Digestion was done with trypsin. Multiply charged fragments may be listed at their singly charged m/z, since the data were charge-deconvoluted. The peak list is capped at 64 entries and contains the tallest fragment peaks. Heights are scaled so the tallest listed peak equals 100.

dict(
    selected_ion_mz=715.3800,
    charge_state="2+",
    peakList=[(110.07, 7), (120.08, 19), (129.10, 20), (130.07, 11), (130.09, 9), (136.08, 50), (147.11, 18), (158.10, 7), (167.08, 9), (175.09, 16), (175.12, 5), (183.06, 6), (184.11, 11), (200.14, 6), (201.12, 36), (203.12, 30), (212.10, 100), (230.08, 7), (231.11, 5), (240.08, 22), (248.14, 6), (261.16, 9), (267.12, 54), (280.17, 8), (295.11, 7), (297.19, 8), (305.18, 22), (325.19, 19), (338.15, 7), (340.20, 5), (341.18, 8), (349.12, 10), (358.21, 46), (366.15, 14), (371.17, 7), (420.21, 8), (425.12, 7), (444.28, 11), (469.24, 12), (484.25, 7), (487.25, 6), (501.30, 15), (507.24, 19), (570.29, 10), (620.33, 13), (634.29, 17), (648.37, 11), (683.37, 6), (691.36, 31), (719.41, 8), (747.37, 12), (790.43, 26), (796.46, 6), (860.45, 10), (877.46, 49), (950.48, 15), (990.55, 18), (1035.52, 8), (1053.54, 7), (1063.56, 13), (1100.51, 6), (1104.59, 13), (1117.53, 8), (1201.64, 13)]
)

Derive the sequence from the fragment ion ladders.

Precursor (2+) at m/z 715.3800: neutral mass 1428.745 Da.

y series, read from the C-terminus, starting from water plus a proton (19.018):
y1 147.11: +128.09 = K
y3 305.18: +158.07 = a mass that would fit A + S, or G + T
y4 420.21: +115.03 = D
y5 507.24: +87.03 = S
y6 620.33: +113.09 = L/I
y7 691.36: +71.03 = A
y8 790.43: +99.07 = V
y9 877.46: +87.03 = S
y10 990.55: +113.09 = L/I
y11 1104.59: +114.04 = N
y12 1201.64: +97.05 = P
How far from the last y ion to MH+? 228.11 = a mass that would fit D + L/I, or E + V, or M + P

Reading, N- to C-terminus: {228.11}PNLSVALSD{158.07}K (unresolved stretches are given as masses). Leu and Ile weigh the same, so both are written L.

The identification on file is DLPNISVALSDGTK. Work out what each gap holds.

- DL: calculated 228.111, observed 228.11
- GT: calculated 158.069, observed 158.07
Total: 1428.746 Da calculated, 1428.745 Da from the precursor.

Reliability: secure
Interpreted peaks:
y1-H2O	129.10
y1-NH3	130.09
y1	147.11
a2	201.12
y3	305.18
int(LPN)	325.19
y4	420.21
y5	507.24
y6	620.33
y7	691.36
y8	790.43
y9	877.46
y10	990.55
y11	1104.59
y12	1201.64